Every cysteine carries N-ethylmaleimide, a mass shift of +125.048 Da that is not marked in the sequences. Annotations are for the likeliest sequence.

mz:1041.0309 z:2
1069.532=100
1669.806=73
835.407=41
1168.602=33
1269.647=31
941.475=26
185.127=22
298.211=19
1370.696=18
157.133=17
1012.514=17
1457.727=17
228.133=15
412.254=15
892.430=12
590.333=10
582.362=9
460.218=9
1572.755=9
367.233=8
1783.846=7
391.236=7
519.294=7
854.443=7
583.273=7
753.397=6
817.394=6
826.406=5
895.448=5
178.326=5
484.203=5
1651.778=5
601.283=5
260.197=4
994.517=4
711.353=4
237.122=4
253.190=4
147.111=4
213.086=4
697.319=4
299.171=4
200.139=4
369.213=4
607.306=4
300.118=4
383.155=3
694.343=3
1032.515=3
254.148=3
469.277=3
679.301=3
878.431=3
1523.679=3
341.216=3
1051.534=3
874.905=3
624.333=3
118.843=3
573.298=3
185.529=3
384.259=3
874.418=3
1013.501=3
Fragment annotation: 147.111 y1 +K, 260.197 y2 +L, 391.236 y3 +M, 519.294 y4 +Q, 590.333 y5 +A, 753.397 y6 +Y, 854.443 y7 +T, 941.475 y8 +S, 1168.602 y11 +VGA, 1269.647 y12 +T, 1370.696 y13 +T, 1457.727 y14 +S, 1572.755 y15 +D, 1669.806 y16 +P, 835.407 y16(2+), 1783.846 y17 +N, 892.430 y17(2+), 185.127 b2 +AL, 298.211 b3 +L, 412.254 b4 +N, 624.333 b6 +PD, 826.406 y16-18(2+), 607.306 b6-17, 694.343 b7-17, 895.448 b9-18, 994.517 b10-18, 1051.534 b11-18, 157.133 a2, 384.259 a4, 1032.515 p-17(2+), 200.139 int LN-28, 213.086 int PD, 228.133 int LN, 300.118 int PDS, 341.216 int LLN, 601.283 int PDSTTV
Peptide: ALLNPDSTTVGASTYAQMLK (almost certain, 99%)
Modified residues: none
Molecular formula: C90H149N23O31S
Explained intensity: 66%
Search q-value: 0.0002
Neutral mass: 2080.047 Da
Order not fixed by the main ion series: A1-L2, V10-A12

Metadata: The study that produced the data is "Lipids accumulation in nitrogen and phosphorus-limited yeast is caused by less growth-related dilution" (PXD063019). Organisms in this study: Yarrowia lipolytica and Rhodotorula toruloides. Sample details: strain: IFO0880; material: cells; method: label-free data-dependent acquisition, Orbitrap Fusion Lumos. The digest was prepared with trypsin. Fragmentation = HCD.